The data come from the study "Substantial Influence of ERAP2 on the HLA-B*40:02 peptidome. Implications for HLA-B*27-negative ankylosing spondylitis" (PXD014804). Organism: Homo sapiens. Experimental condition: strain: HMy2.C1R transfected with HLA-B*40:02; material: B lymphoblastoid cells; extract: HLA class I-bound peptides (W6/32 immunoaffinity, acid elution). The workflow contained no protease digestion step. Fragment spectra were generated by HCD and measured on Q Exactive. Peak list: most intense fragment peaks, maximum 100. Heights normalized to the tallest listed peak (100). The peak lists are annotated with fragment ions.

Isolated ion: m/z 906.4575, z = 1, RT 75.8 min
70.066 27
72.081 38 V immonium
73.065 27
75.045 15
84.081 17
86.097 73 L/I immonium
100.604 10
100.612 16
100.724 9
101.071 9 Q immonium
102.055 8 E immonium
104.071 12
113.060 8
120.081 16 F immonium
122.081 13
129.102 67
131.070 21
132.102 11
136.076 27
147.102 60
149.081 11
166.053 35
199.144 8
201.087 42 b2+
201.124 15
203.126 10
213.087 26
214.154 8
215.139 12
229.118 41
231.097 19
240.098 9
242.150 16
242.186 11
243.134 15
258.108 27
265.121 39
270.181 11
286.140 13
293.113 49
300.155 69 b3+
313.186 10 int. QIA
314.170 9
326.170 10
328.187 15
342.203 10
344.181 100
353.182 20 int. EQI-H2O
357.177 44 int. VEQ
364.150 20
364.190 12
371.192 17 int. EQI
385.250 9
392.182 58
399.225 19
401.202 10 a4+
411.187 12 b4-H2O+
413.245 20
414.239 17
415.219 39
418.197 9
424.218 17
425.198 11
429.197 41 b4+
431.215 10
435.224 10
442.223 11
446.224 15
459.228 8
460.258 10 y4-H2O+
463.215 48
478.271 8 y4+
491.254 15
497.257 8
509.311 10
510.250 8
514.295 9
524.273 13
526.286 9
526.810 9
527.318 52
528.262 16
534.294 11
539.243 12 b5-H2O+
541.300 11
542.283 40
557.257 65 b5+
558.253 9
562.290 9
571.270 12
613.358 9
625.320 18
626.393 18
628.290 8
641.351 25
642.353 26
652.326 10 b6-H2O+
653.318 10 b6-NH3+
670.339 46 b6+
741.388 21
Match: AEVEQIAF
Reliability: low, 50%
Not ruled out: AEVEQLAF, low, 50%
Observed mass: 905.450 Da